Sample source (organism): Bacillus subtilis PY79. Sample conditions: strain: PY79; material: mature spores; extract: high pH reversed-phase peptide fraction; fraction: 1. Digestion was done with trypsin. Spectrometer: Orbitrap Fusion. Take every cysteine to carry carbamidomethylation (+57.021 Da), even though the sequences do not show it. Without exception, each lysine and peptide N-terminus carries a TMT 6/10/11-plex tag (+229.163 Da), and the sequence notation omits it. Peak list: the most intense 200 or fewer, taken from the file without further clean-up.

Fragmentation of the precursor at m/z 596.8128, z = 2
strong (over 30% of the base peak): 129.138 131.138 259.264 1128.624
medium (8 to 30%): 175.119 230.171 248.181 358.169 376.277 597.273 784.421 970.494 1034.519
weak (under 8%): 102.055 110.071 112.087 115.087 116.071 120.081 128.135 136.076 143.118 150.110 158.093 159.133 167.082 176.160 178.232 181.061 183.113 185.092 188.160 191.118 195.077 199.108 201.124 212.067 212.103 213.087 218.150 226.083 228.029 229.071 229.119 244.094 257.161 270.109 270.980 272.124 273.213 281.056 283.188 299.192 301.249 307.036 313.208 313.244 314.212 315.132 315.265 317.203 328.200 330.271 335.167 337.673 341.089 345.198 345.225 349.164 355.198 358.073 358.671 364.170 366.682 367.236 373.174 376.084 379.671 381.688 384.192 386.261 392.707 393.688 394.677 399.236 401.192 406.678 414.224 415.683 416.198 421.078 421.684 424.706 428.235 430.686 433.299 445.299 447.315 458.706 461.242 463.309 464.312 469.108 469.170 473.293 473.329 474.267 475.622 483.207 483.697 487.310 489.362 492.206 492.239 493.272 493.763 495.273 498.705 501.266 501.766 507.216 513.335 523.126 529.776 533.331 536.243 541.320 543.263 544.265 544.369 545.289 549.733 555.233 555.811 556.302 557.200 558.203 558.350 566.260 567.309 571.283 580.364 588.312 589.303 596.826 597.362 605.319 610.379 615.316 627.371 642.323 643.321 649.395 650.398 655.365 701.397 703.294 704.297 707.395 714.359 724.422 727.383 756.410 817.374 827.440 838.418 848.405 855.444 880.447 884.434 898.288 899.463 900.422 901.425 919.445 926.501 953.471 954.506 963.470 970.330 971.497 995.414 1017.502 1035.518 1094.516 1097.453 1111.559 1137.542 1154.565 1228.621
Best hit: DM(+15.99)LNEAVR
Posterior probability: 90%
Also possible: none in contention
Molecular formula: C46[13C]4H86N13[15N]O17S
Monoisotopic mass: 1191.6121 Da
Share of listed intensity explained: 26%
Backbone bonds with an ion: 7 of 7
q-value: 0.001
Protein: 2-succinyl-5-enolpyruvyl-6-hydroxy-3-cyclohexene-1-carboxylate synthase (menD, P23970)
Location: 565-572
Annotated peaks:
ion	m/z
immonium E	102.055
immonium R-NH3	112.087
tag reporter	128.135
tag reporter	129.138
tag reporter	131.138
y1-NH3	158.093
y1	175.119
cleaved tag	230.171
y2-NH3	257.161
a1	317.203
y3-NH3	328.200
b1	345.198
y3	345.225
b2-CH4SO	428.235
y4	474.267
b3-CH4SO	541.320
y5-NH3	571.283
y5	588.312
b3	605.319
b4-CH4SO	655.365
y6	701.397
b5	848.405
b6-CH4SO	855.444
b6	919.445
b7-CH4SO	954.506